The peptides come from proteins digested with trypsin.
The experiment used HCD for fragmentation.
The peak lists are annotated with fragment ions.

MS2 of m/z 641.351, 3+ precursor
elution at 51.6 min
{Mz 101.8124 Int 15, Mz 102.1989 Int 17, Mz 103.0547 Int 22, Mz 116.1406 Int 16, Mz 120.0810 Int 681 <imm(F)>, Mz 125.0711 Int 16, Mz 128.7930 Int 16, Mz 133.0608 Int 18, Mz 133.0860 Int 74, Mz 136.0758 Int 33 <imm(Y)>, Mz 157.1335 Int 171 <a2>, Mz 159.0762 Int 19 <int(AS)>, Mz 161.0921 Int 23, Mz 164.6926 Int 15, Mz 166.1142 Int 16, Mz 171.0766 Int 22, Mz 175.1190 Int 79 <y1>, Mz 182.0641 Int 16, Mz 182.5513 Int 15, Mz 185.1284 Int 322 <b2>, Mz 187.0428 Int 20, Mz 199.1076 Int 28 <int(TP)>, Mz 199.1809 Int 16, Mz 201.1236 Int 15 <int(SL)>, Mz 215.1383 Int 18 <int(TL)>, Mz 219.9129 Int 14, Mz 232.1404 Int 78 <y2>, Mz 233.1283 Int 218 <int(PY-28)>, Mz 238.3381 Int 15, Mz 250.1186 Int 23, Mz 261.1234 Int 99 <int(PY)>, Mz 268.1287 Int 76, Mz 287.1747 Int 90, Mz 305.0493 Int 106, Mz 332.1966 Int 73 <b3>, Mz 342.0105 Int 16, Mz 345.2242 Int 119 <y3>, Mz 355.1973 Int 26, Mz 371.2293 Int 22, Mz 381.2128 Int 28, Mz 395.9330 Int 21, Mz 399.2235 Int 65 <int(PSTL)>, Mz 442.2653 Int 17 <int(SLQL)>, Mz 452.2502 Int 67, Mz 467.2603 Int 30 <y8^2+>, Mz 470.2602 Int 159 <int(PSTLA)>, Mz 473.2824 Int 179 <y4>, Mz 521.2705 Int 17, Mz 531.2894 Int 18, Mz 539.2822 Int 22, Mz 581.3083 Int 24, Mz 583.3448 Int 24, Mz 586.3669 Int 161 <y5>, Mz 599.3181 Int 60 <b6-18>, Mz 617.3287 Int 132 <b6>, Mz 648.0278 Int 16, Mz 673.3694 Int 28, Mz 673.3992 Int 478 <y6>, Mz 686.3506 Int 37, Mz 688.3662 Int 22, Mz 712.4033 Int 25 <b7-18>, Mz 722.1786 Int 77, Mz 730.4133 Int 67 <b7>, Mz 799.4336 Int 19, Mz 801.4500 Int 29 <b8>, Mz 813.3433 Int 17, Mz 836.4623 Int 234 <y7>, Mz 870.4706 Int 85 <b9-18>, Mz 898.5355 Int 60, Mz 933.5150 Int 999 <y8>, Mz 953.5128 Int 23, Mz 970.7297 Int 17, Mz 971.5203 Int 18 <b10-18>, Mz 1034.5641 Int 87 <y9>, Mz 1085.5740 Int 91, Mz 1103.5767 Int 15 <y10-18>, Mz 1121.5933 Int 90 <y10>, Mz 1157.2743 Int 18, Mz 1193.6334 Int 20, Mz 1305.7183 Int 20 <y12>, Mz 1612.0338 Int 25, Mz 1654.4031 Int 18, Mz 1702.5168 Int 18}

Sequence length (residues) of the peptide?
Peptide length = 18 residues.

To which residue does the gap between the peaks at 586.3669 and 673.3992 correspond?
Delta = 87.0323; match: serine (S) (residue mass 87.0320).

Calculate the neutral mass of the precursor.
Evaluating 3 × (m/z − 1.00728) gives 1921.031 Da.

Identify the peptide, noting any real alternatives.
LAFPSTLASTPYSLQLGR
Reliability: 0.99

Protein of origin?
Protein Wiz (WIZ, O95785), residues 531 to 548.

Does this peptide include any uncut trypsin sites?
It has none.

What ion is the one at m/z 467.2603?
That's y8^2+ at m/z 467.2603, in other words the last 8 residues (PYSLQLGR), charge 2+.